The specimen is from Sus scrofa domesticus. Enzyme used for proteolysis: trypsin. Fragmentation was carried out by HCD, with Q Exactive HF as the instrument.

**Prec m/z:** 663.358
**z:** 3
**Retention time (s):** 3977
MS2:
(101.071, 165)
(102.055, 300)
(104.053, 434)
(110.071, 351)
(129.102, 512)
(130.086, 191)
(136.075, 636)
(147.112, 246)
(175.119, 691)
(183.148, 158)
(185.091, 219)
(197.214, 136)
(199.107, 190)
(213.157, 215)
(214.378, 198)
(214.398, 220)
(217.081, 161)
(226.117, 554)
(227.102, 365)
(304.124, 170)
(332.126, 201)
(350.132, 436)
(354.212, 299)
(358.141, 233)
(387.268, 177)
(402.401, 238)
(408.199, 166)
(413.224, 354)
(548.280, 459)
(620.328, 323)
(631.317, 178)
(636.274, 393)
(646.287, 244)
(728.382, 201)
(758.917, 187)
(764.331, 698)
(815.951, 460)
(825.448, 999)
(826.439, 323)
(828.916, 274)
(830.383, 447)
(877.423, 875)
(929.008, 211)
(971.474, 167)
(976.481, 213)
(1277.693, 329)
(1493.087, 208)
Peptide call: MPEPQKPQVKPPEDIVR
ID confidence: high, 90%
Also possible: none found
Chemical formula: C88H146N24O26S
Explained intensity: 33%
Bond coverage: 7 of 16
Measured neutral mass: 1987.052 Da
Assigned peaks: imm Q (101.071), imm E (102.055), imm M (104.053), y1 (175.119), int. PQK (354.212), b3 (358.141), y3 (387.268), y7++ (413.224), y6 (728.382), y13-NH3++ (758.917), y14++ (815.951), y7 (825.448), y16++ (929.008), y11 (1277.693)